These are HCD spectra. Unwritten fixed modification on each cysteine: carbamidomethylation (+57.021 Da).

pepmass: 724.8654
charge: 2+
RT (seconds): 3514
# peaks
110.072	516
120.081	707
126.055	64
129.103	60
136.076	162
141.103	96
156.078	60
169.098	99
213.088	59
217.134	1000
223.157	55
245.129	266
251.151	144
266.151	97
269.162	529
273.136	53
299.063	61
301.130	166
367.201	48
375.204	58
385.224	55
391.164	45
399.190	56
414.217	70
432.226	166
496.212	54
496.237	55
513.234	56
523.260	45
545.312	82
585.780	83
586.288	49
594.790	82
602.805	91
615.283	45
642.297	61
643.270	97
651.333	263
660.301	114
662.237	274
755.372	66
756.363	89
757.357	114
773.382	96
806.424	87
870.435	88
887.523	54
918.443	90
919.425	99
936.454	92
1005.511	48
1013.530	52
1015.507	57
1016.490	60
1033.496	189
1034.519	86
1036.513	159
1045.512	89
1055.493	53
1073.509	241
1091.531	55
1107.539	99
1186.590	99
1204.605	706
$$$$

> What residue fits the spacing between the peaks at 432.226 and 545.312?
The interval measures 113.086 and matches leucine or isoleucine (L/I), residue mass 113.084.

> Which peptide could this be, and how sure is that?
FPPATENFLYHL
Confidence: secure, 99%
Also possible: none in contention

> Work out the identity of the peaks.
269.16 -> y2; 432.23 -> y3; 545.31 -> y4; 806.42 -> y6; 1036.51 -> y8; 1204.61 -> y10; 602.81 -> y10++; 651.33 -> y11++; 245.13 -> b2; 757.36 -> b7; 251.15 -> y2-H2O; 414.22 -> y3-H2O; 918.44 -> y7-NH3; 1186.59 -> y10-H2O; 217.13 -> a2; 141.10 -> internal-PA-CO; 169.10 -> internal-PA; 266.15 -> internal-PPA; 273.14 -> internal-YH-CO; 301.13 -> internal-YH; 367.20 -> internal-PPAT; 375.20 -> internal-NFL; 391.16 -> internal-ENF; 399.19 -> internal-PATE; 513.23 -> internal-PATEN; 660.30 -> internal-PATENF; 110.07 -> immonium H; 120.08 -> immonium F; 136.08 -> immonium Y

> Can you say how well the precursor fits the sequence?
Calculated m/z: 724.8641; error: +1.8 ppm.

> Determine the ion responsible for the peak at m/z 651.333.
Ion: y11++. m/z: 651.333. Corresponds to the last 11 residues (PPATENFLYHL), charge 2+.

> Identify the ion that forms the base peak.
m/z 217.134, ion a2, the first 2 residues (FP), charge 1+, minus CO.

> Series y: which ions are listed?
y2, y3, y4, y6, y8, y10 and y11.